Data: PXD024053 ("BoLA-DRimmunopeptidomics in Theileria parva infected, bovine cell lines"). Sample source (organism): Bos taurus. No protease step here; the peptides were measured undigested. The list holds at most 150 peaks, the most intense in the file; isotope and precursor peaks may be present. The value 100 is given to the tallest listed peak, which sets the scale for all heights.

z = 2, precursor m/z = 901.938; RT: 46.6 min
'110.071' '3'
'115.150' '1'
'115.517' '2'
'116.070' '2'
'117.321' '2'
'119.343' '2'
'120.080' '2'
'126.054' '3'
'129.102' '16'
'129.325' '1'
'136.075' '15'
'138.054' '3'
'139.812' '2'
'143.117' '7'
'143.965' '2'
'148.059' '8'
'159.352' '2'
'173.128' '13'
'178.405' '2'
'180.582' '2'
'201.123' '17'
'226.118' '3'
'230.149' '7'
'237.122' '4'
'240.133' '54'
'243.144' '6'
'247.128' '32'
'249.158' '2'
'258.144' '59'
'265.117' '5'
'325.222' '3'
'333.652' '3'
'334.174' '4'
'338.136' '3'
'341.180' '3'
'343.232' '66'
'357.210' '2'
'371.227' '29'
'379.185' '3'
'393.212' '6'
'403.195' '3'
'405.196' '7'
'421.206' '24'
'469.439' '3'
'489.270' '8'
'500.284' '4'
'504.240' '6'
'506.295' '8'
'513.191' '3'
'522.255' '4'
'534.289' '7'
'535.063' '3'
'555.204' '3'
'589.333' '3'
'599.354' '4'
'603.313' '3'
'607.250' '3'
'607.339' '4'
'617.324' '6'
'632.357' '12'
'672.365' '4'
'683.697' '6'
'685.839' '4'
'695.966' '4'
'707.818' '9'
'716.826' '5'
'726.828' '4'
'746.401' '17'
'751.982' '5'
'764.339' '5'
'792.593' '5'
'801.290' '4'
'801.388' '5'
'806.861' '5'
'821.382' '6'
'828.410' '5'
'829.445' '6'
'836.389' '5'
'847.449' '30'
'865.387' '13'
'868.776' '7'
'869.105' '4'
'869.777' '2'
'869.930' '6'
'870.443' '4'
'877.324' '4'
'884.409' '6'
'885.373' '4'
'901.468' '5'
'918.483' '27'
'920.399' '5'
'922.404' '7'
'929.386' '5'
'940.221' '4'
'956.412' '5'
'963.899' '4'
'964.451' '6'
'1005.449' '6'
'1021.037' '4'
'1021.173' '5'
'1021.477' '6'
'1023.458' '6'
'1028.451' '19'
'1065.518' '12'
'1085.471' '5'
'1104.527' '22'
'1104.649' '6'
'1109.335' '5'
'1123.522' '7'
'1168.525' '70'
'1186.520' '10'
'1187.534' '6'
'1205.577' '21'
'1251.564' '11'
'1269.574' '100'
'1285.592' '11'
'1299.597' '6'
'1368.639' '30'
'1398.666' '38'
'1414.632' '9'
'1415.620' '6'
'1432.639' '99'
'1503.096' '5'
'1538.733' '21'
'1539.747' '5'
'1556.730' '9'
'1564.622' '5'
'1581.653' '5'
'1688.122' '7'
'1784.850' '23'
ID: ISGIYTCM[Oxidation]ATNKVGTVE
Estimated probability: 99%
Not ruled out: none
PTMs: oxidation on M8
Calculated mass: 1801.8590 Da
Matched intensity: 70%
Cleavages seen: 14 of 16
Stretches of unproven order: I1-S2, G14-T15
Peaks accounted for: 136.075 [imm. Y] | 148.059 [y1+] | 173.128 [a2+] | 201.123 [b2+] | 230.149 [a3+] | 237.122 [internal YT-CO] | 240.133 [b3-H2O+] | 243.144 [internal NK] | 247.128 [y2+] | 258.144 [b3+] | 265.117 [internal YT] | 334.174 [internal GIY] | 343.232 [a4+] | 357.210 [internal VGTV] | 371.227 [b4+] | 405.196 [y4+] | 421.206 [internal SGIY] | 506.295 [a5+] | 534.289 [b5+] | 617.324 [b6-H2O+] | 632.357 [y6+] | 707.818 [y13-H2O++] | 716.826 [y13++] | 746.401 [y7+] | 821.382 [b8-CH4SO+] | 828.410 [b16++] | 829.445 [y8-H2O+] | 836.389 [y16-H2O++] | 847.449 [y8+] | 869.930 [precursor-CH4SO++] | 885.373 [b8+] | 918.483 [y9+] | 956.412 [b9+] | 1065.518 [y10+] | 1104.527 [y11-CH4SO+] | 1168.525 [y11+] | 1205.577 [y12-CH4SO+] | 1251.564 [y12-H2O+] | 1269.574 [y12+] | 1299.597 [b12+] | 1368.639 [y13-CH4SO+] | 1398.666 [b13+] | 1414.632 [y13-H2O+] | 1432.639 [y13+] | 1538.733 [b15-H2O+] | 1539.747 [b15-H2O+ isotope] | 1556.730 [b15+]